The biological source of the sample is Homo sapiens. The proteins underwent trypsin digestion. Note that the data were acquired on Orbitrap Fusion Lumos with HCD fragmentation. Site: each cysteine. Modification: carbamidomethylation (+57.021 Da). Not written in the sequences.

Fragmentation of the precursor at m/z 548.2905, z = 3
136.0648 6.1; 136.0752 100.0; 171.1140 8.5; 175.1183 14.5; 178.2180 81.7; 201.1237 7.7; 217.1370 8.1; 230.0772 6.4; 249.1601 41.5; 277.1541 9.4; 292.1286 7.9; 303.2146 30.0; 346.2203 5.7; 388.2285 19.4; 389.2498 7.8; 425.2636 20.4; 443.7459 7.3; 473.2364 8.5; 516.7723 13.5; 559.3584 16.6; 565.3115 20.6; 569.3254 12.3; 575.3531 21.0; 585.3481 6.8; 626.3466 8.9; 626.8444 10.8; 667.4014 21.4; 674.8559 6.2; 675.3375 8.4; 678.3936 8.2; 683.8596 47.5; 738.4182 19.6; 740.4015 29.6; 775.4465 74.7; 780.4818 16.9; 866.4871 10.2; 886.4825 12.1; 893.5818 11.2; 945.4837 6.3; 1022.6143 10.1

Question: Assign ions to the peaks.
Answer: 175.1183: y(1) +R, 425.2636: y(3) +HL, 667.4014: y(4) +K(gg), 780.4818: y(5) +L, 1022.6143: y(7) +EL, 569.3254: y(8) 2+ +D, 626.3466: y(9) 2+ +N, 683.8596: y(10) 2+ +D, 740.4015: y(11) 2+ +L, 277.1541: b(2) +YL, 674.8559: y(10)-H2O 2+, 249.1601: a(2), 230.0772: int(DN), 136.0752: immonium Y, 626.8444: y(9) 2+ M+1

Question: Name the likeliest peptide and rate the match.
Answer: YLDNDELLK(gg)HLR
Probability: 0.99

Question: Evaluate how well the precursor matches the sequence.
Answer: theoretical_mz=548.2898; error=+1.3 ppm.

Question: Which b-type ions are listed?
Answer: b2.